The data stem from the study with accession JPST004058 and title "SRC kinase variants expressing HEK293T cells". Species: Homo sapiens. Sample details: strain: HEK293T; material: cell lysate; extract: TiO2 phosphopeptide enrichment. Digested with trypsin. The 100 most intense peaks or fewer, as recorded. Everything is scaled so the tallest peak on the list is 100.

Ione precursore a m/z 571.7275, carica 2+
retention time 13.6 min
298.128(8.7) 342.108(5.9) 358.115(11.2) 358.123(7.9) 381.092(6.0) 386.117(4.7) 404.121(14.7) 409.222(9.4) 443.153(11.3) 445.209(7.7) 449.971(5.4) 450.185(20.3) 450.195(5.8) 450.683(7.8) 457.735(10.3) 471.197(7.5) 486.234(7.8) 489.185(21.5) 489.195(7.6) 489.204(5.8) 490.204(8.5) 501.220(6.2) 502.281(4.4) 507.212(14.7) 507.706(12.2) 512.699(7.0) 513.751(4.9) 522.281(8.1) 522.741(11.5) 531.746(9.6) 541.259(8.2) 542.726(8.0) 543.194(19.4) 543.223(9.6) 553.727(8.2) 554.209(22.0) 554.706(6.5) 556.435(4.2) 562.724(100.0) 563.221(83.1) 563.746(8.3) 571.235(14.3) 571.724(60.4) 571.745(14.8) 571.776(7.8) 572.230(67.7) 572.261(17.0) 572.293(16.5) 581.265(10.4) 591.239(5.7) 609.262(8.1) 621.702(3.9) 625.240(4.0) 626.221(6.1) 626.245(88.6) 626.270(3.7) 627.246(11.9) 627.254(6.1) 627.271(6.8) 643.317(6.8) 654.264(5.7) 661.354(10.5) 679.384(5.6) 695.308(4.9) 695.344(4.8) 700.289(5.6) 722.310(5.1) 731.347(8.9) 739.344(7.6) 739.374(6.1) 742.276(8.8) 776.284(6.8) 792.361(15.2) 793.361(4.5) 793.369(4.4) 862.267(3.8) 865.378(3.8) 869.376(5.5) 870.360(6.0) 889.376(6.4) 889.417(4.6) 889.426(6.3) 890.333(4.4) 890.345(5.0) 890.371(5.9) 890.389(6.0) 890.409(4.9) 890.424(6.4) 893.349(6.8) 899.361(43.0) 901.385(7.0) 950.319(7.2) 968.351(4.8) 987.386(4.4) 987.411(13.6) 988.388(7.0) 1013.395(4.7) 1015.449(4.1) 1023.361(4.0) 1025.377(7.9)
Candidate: ENC[+57.0215]LHY[+79.9663]AR
Conf.: 99%
Competing matches: nothing close
Modified residues: carbamidomethylation on C3 and phosphorylation on Y6
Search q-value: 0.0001
Protein match: Zinc finger protein 592 (ZNF592, Q92610)
Location: 788-795
Ion assignments: 386.117: b3-H2O+; 404.121: b3+; 450.185: y6++; 450.683: y6++ isotope; 489.185: y3+; 507.212: y7++; 522.741: precursor-H3PO4++; 562.724: precursor-H2O++; 563.221: precursor-H2O++ isotope; 571.724: precursor++; 572.230: precursor++ isotope; 626.245: y4+; 626.270: a5+; 627.246: y4+ isotope; 627.254: y4+ isotope; 654.264: b5+; 722.310: y5-NH3+; 899.361: y6+; 950.319: b7-H2O+; 968.351: b7+; 1013.395: y7+